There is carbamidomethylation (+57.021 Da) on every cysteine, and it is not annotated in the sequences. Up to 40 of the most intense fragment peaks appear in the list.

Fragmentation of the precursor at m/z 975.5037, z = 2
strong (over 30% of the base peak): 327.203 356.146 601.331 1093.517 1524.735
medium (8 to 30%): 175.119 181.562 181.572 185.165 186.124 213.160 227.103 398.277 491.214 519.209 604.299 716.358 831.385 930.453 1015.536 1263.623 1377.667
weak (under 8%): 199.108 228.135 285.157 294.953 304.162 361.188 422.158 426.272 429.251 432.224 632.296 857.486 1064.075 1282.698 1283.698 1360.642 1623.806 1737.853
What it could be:
- VLNVFNK(+42.01)YVDDPTVER	99%
Modified residues: acetylation on K7; Matched intensity: 71%; Cleavages seen: 12 of 15; Protein: ARF guanine-nucleotide exchange factor 1 (GEA1, P47102); Observed mass: 1948.993 Da; Stretches of unproven order: V1-L2, P12-V14
Fragment assignments:
| m/z | ion |
|---|---|
| 175.119 | y1 |
| 185.165 | a2 |
| 199.108 | int PT |
| 213.160 | b2 |
| 228.135 | int LN |
| 285.157 | int NK(+42.01) |
| 304.162 | y2 |
| 327.203 | b3 |
| 361.188 | int NVF |
| 398.277 | a4 |
| 426.272 | b4 |
| 432.224 | int FNK(+42.01) |
| 601.331 | y5 |
| 716.358 | y6 |
| 831.385 | y7 |
| 857.486 | b7 |
| 930.453 | y8 |
| 1093.517 | y9 |
| 1263.623 | y10 |
| 1360.642 | y11-17 |
| 1377.667 | y11 |
| 1524.735 | y12 |
| 1623.806 | y13 |
| 1737.853 | y14 |

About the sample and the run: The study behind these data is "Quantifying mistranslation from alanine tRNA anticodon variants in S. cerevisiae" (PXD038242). Species: Saccharomyces cerevisiae. The sample: material: cells; medium: medium lacking leucine and uracil. Protein cleavage by trypsin. The spectra come from Orbitrap Eclipse, and fragmentation was by HCD.